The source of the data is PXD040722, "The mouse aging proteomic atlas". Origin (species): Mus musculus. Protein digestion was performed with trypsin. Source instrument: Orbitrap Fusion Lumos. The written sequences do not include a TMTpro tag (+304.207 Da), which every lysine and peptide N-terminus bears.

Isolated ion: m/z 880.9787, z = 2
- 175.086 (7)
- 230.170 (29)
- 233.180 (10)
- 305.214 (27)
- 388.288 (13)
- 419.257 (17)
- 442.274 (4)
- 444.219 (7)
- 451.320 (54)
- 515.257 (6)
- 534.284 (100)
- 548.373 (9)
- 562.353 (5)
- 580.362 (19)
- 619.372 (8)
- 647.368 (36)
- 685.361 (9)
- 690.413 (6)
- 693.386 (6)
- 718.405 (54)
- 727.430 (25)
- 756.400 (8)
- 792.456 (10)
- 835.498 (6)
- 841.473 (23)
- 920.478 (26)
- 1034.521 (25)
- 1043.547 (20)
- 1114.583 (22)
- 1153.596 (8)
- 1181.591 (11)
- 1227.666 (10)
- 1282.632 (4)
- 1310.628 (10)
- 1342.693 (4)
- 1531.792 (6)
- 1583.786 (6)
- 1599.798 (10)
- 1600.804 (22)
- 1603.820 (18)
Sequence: NDIAW[Oxidation]NFEK
P(correct): 90%
Competing matches: none in contention
Modified residues: oxidation on W5; Molecular formula: C68[13C]14H123N15[15N]4O23; Monoisotopic mass: 1759.9390 Da; Matched intensity: 73%; Protein: Glutathione peroxidase 1 (Gpx1, P11352); Position in protein: 156-164; Precursor neutral mass: 1759.943 Da
Identified fragments:
- 175.086 (7) none
- 230.170 (29) none
- 233.180 (10) none
- 305.214 (27) tag ion
- 388.288 (13) none
- 419.257 (17) b1+
- 442.274 (4) none
- 444.219 (7) none
- 451.320 (54) y1+
- 515.257 (6) none
- 534.284 (100) b2+
- 548.373 (9) none
- 562.353 (5) y2-H2O+
- 580.362 (19) y2+
- 619.372 (8) a3+
- 647.368 (36) b3+
- 685.361 (9) none
- 690.413 (6) a4+
- 693.386 (6) none
- 718.405 (54) b4+
- 727.430 (25) y3+
- 756.400 (8) none
- 792.456 (10) none
- 835.498 (6) none
- 841.473 (23) y4+
- 920.478 (26) b5+
- 1034.521 (25) b6+
- 1043.547 (20) y5+
- 1114.583 (22) y6+
- 1153.596 (8) a7+
- 1181.591 (11) b7+
- 1227.666 (10) y7+
- 1282.632 (4) a8+
- 1310.628 (10) b8+
- 1342.693 (4) y8+
- 1531.792 (6) none
- 1583.786 (6) none
- 1599.798 (10) none
- 1600.804 (22) none
- 1603.820 (18) none